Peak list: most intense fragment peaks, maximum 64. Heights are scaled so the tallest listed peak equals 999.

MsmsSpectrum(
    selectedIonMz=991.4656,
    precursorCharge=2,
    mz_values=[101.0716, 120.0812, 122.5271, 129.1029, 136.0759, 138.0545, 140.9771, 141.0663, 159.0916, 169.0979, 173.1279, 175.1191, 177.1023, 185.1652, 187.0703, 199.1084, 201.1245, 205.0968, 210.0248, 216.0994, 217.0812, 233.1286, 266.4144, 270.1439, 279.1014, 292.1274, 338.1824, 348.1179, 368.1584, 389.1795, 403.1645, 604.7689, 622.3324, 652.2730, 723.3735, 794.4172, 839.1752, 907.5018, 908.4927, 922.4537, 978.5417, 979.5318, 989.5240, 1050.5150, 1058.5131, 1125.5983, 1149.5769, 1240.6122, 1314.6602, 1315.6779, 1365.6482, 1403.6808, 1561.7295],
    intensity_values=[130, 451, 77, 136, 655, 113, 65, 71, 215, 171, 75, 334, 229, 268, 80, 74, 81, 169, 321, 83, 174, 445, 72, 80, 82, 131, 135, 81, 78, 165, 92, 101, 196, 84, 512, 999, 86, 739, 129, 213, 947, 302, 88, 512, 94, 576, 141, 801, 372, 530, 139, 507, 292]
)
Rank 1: GFSEGTYDFALATNAVYR (99%)
Formula: C90H128N22O29 | Protein match: Valine--tRNA ligase, mitochondrial (Tb06.26G9.740, Q587B4) | Neutral mass: 1980.917 Da
Peak labels:
120.08: imm. F
136.08: imm. Y
175.12: y1
177.10: a2
187.07: EG internal
205.10: b2
216.10: TN internal
217.08: SE internal
292.13: b3
338.18: y2
403.16: b4-18
622.33: y5
723.37: y6
794.42: y7
907.50: y8
978.54: y9
1125.60: y10
1240.61: y11
1403.68: y12

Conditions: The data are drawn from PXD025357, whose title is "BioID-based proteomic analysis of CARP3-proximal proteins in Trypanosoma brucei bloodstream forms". The sample material stems from Trypanosoma brucei. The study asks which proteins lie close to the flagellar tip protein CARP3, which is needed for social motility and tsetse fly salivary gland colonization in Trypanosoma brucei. Recorded for this sample: material: cells; time: bloodstream form. Digestion of the proteins employed trypsin. Spectra were acquired on Q Exactive. Fragment peaks have been charge-reduced to 1+ wherever their charge could be determined.